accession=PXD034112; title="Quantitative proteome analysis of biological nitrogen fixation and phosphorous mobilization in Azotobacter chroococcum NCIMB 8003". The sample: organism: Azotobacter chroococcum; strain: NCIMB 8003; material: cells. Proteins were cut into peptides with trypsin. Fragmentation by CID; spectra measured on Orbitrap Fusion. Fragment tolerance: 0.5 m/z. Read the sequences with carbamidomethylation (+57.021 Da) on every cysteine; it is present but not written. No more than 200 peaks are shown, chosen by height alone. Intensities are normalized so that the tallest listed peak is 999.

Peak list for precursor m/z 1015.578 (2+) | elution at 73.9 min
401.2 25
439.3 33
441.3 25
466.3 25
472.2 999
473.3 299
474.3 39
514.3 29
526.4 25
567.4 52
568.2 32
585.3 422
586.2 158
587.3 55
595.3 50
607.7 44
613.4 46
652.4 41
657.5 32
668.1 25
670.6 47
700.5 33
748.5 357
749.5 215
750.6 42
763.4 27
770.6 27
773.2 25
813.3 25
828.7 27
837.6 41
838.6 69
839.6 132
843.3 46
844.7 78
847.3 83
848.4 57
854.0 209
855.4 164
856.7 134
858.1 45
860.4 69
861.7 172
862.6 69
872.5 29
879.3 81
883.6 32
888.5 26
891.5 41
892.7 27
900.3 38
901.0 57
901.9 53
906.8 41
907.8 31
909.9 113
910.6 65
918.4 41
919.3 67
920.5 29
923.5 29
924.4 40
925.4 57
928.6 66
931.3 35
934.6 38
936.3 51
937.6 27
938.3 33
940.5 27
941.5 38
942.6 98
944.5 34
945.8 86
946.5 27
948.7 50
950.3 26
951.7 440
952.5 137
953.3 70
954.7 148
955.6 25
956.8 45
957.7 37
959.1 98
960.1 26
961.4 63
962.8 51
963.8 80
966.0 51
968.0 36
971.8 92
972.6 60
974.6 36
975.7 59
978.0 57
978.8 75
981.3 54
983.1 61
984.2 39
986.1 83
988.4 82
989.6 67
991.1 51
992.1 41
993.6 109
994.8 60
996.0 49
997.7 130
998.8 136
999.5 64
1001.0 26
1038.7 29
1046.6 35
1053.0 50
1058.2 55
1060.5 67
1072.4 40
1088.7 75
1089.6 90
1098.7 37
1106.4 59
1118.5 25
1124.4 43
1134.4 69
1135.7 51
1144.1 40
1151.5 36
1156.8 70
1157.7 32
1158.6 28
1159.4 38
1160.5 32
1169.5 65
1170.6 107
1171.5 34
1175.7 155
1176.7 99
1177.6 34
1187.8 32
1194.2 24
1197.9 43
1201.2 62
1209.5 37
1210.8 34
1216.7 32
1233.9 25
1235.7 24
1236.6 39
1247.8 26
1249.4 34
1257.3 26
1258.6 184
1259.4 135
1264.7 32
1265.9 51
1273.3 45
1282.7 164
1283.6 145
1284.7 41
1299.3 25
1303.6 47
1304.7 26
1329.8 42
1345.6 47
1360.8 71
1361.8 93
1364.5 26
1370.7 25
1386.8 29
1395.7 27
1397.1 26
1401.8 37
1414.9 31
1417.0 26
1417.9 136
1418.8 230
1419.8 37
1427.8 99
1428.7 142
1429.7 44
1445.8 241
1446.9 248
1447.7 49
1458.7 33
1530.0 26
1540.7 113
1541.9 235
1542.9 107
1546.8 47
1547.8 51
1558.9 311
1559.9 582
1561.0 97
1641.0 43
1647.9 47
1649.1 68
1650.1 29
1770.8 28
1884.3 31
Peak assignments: y4 at 472.2, y5 +L at 585.3, y6 +Y at 748.5, y7 +L at 861.7, y8 +L at 974.6, y9 +N at 1088.7, y10 +S at 1175.7, y12 +GQ at 1360.8, y13 +G at 1417.9, y14 +E at 1546.8, y15 +T at 1647.9, b6 at 613.4, b9 +GGQ at 855.4, b10 +S at 942.6, b13 +NLL at 1282.7, b14 +Y at 1445.8, b15 +L at 1558.9, b5-H2O at 466.3, b6-H2O at 595.3, b13-H2O at 1264.7, b14-H2O at 1427.8, b14-NH3 at 1428.7, b15-H2O at 1540.7, b15-NH3 at 1541.9, y4 iso1 at 473.3, y5 iso1 at 586.2, y6 iso1 at 749.5, y7 iso1 at 862.6, y10 iso1 at 1176.7, b13 iso1 at 1283.6, b14-NH3 iso1 at 1429.7, b14 iso1 at 1446.9, b15-NH3 iso1 at 1542.9, y14 iso1 at 1547.8
Leading candidate: VLVATEGGQSNLLYLPLDK, 0.99
PTMs: none
Matched intensity: 37%
Backbone bonds with an ion: 11 of 18
Measured neutral mass: 2029.141 Da